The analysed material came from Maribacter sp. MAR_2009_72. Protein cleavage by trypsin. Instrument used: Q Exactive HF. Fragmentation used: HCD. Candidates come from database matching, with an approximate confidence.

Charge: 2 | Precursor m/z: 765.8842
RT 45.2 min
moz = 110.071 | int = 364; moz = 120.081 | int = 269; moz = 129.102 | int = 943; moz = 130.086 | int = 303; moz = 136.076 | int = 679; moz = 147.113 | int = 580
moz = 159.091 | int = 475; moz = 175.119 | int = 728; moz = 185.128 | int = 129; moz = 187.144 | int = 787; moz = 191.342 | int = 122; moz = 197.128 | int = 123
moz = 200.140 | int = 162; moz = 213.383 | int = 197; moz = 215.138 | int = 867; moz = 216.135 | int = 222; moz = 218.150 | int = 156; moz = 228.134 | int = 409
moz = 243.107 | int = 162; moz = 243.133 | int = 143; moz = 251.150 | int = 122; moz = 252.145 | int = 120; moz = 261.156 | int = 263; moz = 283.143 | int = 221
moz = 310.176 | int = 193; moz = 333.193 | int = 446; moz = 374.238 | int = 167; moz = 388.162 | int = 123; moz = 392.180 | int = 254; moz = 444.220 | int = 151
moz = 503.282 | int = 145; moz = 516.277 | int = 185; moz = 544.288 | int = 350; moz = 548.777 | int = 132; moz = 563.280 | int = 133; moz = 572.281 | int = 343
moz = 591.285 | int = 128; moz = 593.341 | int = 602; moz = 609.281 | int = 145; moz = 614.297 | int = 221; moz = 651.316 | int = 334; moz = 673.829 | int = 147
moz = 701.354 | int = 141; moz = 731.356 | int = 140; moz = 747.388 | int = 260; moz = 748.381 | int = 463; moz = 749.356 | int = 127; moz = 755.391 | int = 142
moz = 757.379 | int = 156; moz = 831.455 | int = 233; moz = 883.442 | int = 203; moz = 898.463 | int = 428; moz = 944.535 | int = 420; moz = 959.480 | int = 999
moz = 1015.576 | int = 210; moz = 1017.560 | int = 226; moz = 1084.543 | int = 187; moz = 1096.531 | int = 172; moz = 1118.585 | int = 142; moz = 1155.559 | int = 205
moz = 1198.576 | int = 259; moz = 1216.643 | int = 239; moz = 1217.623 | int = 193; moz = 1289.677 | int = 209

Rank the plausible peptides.
LASYHPDALTEWK
Conf.: very high
Next best: -

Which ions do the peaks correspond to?
110.071 imm H, 129.102 y1-H2O+, 130.086 y1-NH3+, 136.076 imm Y, 147.113 y1+, 159.091 imm W, 185.128 b2+, 333.193 y2+, 388.162 internal SYH, 444.220 y3-H2O+, 544.288 a5+, 548.777 y9++, 563.280 y4+, 572.281 b5+, 651.316 b6-H2O+, 673.829 y11++, 757.379 p-NH3++, 959.480 y8+, 1096.531 y9+, 1198.576 b11+

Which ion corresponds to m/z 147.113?
m/z 147.113 is labelled y1+, which refers to the last residue (K), charge 1+.